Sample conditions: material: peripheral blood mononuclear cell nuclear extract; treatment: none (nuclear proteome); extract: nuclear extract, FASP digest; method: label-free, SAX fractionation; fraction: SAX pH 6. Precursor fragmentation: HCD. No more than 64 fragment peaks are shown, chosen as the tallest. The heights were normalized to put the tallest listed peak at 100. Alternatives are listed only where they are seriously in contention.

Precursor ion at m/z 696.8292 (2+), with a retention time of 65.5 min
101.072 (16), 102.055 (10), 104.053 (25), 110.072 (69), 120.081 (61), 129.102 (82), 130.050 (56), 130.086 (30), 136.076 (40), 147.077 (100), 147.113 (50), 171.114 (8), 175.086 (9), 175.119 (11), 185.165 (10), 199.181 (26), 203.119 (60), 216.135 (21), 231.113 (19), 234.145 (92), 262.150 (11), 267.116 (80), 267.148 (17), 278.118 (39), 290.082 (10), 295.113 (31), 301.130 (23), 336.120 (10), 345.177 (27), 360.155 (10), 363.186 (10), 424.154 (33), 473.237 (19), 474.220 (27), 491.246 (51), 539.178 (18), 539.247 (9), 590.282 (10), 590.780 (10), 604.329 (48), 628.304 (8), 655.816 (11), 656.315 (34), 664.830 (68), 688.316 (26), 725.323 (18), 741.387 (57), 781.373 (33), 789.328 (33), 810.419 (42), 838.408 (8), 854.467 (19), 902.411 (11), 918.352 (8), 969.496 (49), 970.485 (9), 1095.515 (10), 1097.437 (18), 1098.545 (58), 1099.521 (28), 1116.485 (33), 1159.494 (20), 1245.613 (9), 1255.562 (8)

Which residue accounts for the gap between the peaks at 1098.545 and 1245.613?
They sit 147.068 apart, and that matches phenylalanine (F) (residue mass 147.068).

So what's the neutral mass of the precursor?
The value is 1391.644 Da, the product of (m/z − 1.00728) and 2.

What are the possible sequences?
{"M[Oxidation]FEDLHIQESK": "99%"}

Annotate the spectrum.
y(2) = 234.145 | y(1)-H2O = 129.102 | a(2) = 267.116 | immonium H = 110.072 | parent-CH4SO++ = 664.830 | immonium F = 120.081 | y(9) = 1098.545 | y(6) = 741.387 | y(4) = 491.246 | y(1) = 147.113 | y(8) = 969.496 | y(5) = 604.329 | b(6) = 789.328 | b(3) = 424.154 | b(2) = 295.113 | y(1)-NH3 = 130.086 | y(3)-H2O = 345.177 | y(4)-NH3 = 474.220 | parent-NH3++ = 688.316 | immonium M = 104.053 | y(2)-H2O = 216.135 | b(9) = 1159.494 | b(2)-CH4SO = 231.113 | y(7) = 854.467 | y(4)-H2O = 473.237 | b(4) = 539.178 | b(6)-CH4SO = 725.323 | immonium Q = 101.072 | b(7) = 902.411 | immonium E = 102.055 | b(3)-CH4SO = 360.155 | b(9)-CH4SO = 1095.515 | y(3) = 363.186 | y(10) = 1245.613 | b(7)-CH4SO = 838.408

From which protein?
Multimerin-1 (MMRN1, Q13201), residues 563 to 573.

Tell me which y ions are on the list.
y1, y2, y3, y4, y5, y6, y7, y8, y9 and y10.